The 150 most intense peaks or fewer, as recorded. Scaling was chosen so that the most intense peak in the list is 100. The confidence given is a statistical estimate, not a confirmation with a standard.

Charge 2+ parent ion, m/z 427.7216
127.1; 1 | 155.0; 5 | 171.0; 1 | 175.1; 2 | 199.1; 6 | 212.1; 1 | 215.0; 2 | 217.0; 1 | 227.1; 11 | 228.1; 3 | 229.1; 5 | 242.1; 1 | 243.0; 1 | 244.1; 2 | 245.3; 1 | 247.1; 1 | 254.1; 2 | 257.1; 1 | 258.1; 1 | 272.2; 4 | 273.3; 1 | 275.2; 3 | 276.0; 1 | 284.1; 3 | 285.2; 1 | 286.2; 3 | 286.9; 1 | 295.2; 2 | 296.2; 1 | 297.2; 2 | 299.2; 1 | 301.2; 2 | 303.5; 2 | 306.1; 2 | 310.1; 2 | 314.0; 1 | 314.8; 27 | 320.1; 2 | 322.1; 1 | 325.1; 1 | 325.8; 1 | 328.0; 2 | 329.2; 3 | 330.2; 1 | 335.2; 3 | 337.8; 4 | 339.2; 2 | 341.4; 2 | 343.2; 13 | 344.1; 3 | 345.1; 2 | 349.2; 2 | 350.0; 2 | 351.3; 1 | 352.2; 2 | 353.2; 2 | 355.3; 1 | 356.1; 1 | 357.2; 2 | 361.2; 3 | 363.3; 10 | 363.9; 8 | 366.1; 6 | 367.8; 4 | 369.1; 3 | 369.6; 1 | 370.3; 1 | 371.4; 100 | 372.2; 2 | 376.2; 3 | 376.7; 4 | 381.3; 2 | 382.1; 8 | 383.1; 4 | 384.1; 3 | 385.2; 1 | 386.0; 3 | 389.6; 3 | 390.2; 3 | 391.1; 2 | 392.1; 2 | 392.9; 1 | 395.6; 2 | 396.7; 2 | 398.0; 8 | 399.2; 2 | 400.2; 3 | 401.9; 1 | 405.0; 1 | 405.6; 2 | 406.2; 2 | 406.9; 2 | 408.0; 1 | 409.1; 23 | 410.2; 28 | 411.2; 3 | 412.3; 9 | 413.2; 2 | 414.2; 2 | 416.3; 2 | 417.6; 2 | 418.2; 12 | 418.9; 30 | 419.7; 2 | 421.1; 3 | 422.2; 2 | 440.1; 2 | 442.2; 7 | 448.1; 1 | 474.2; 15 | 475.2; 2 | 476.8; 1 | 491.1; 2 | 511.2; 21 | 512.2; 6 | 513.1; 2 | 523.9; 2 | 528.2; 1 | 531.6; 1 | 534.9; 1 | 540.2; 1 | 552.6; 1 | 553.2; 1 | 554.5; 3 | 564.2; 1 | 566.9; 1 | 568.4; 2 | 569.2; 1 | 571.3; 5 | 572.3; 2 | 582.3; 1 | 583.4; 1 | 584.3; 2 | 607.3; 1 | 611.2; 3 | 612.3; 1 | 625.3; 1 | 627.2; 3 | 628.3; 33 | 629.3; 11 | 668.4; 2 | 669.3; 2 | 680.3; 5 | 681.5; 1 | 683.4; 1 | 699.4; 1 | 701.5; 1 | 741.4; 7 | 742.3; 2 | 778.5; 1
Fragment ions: y1 at 175.1; y3 at 343.2; y5 at 571.3; b3 at 284.1; b7 at 680.3; y2-NH3 at 229.1; precursor-H2O^2+ at 418.9; y5 M+1 at 572.3; b7 M+1 at 681.5
Call: GEPLDPAR, 55%; alternatively PEDAVAPR, 20%; alternatively EGPVEAPR, 5%

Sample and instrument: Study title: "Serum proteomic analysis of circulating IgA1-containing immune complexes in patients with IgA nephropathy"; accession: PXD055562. Sample organism: Homo sapiens. For digestion, trypsin was used. Analysis was carried out on LTQ Orbitrap Velos. MS2 resolution: low (0.5 m/z tolerance).